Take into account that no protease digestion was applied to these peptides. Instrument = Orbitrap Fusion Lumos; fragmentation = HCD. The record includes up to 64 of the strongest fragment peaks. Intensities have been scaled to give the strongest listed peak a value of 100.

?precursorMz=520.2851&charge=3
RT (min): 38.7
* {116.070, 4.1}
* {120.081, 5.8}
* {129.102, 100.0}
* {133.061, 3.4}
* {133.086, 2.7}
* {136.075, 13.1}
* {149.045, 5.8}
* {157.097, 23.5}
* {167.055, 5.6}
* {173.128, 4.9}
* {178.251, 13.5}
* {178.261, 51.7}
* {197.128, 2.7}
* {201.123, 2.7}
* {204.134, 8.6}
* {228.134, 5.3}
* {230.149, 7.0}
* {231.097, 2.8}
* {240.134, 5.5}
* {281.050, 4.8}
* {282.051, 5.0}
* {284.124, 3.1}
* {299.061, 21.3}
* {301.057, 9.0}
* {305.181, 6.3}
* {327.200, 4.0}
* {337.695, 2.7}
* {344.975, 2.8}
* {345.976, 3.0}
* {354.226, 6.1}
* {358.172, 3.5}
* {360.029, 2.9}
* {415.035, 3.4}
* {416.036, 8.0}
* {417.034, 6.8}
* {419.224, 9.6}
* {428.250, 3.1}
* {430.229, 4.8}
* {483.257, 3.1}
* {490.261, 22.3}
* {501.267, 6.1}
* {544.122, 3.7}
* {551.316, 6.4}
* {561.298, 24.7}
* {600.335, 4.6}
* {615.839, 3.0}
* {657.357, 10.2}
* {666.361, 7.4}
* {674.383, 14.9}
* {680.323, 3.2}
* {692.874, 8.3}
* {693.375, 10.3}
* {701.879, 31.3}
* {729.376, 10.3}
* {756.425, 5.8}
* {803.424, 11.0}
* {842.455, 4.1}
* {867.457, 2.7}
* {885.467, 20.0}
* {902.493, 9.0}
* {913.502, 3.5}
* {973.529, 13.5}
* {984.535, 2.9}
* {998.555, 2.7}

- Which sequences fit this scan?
  1. GVATEKAVELAANTKG (99%)

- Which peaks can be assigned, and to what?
  a(2) at 129.10 | b(2) at 157.10 | y(2) at 204.13 | b(3) at 228.13 | int. TK at 230.15 | int. TE at 231.10 | y(3) at 305.18 | y(7)²⁺ at 337.70 | int. AANT at 358.17 | y(4) at 419.22 | int. EKAV at 428.25 | int. ATEK at 430.23 | y(5) at 490.26 | y(11)²⁺ at 551.32 | y(6) at 561.30 | y(12)²⁺ at 615.84 | b(7) at 657.36 | y(13)²⁺ at 666.36 | y(7) at 674.38 | y(14)-H2O²⁺ at 692.87 | y(14)-H2O²⁺ isotope at 693.38 | y(14)²⁺ at 701.88 | b(8) at 756.43 | y(8) at 803.42 | b(9)-H2O at 867.46 | b(9) at 885.47 | y(9) at 902.49 | y(10) at 973.53 | b(10) at 998.56

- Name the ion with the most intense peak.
  m/z 129.102: a(2), the first 2 residues (GV), charge 1+, minus CO.

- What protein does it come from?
  Transketolase (TKT, P29401), residues 451 to 466.

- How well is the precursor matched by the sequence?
  From the calculated m/z, 520.2860, an error of -1.8 ppm follows.